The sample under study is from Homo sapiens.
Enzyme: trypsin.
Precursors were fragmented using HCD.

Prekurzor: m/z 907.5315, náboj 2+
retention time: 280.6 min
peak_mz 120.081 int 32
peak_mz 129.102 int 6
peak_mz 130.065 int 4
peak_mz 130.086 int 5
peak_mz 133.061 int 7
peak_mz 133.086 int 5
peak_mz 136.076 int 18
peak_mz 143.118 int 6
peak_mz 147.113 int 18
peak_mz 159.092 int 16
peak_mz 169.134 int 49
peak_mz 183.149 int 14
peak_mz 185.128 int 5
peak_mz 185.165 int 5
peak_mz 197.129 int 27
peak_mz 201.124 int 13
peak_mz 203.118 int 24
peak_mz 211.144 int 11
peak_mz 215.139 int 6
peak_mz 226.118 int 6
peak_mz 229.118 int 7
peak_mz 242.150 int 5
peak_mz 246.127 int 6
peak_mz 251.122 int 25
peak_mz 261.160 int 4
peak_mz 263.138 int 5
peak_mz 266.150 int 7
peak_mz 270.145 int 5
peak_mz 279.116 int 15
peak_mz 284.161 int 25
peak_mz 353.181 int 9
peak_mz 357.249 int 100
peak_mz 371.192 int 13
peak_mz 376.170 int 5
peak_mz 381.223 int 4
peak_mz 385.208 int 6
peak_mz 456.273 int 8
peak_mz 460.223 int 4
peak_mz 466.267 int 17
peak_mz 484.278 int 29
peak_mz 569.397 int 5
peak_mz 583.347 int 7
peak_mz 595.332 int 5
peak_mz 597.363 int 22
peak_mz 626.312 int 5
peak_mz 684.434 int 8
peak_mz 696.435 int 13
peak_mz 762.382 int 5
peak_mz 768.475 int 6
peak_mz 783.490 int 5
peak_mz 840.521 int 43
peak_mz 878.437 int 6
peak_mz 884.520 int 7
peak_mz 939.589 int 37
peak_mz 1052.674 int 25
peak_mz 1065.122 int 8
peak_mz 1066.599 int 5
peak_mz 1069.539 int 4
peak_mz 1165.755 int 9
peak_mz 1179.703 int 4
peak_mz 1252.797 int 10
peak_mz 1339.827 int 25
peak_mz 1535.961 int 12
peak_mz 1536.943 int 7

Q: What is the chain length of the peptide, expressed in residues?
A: It has 17 residues.

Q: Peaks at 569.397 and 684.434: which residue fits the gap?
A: With a residue mass of 115.027, aspartate (D) matches the gap of 115.037.

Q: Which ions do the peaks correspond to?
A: 147.11 [y(1)]; 357.25 [y(3)]; 569.40 [y(5)]; 684.43 [y(6)]; 783.49 [y(7)]; 840.52 [y(8)]; 939.59 [y(9)]; 1052.67 [y(10)]; 1165.76 [y(11)]; 1252.80 [y(12)]; 1339.83 [y(13)]; 1535.96 [y(15)]; 768.48 [y(15)^2+]; 279.12 [b(2)]; 376.17 [b(3)]; 762.38 [b(7)]; 129.10 [y(1)-H2O]; 130.09 [y(1)-NH3]; 251.12 [a(2)]; 169.13 [int. PV-CO]; 183.15 [int. PI-CO]; 197.13 [int. PV]; 201.12 [int. SL]; 211.14 [int. PI]; 229.12 [int. DL]; 266.15 [int. PVS-H2O]; 284.16 [int. PVS]; 371.19 [int. PVSS]; 385.21 [int. GVDL]; 484.28 [int. PVSSL]; 597.36 [int. PVSSLI]; 120.08 [immonium F]

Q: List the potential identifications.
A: FMPVSSLIVGVDLVPIK
ID confidence: 99%

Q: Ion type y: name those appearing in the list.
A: y1, y3, y5, y6, y7, y8, y9, y10, y11, y12, y13 and y15.